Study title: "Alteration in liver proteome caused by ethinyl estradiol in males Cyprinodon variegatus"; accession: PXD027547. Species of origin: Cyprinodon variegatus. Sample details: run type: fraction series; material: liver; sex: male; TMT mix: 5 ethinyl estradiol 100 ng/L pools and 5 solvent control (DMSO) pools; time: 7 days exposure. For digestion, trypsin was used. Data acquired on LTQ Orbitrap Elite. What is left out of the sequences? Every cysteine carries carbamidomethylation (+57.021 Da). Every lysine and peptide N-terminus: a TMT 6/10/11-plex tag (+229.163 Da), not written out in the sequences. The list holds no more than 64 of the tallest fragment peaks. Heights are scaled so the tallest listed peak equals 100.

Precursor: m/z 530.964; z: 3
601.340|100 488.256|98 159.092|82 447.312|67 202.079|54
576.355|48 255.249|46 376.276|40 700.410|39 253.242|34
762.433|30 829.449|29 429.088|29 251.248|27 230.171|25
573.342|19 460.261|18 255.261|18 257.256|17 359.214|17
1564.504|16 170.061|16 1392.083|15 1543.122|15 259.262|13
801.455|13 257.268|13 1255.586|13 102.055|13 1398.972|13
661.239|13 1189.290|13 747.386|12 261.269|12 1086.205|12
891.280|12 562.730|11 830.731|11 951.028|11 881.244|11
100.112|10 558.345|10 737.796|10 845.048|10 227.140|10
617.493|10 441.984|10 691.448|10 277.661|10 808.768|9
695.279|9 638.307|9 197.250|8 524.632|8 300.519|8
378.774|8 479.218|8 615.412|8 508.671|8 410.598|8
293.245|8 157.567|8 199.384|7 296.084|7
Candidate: EEIVEWEAK 0.99
Elemental formula: C67[13C]8H117N13[15N]2O22
Share of listed intensity explained: 50%
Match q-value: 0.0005
Protein: Sorting nexin-1 (A0A3Q2CTD2)
Location: 668-676
Observed mass: 1589.870 Da
Order not shown by the fragments: none
Interpreted peaks: 102.055 -> imm E, 159.092 -> imm W, 230.171 -> tag ion, 359.214 -> b1, 376.276 -> y1, 447.312 -> y2, 460.261 -> a2, 488.256 -> b2, 558.345 -> y3-H2O, 573.342 -> a3, 576.355 -> y3, 601.340 -> b3, 700.410 -> b4, 762.433 -> y4, 801.455 -> a5, 829.449 -> b5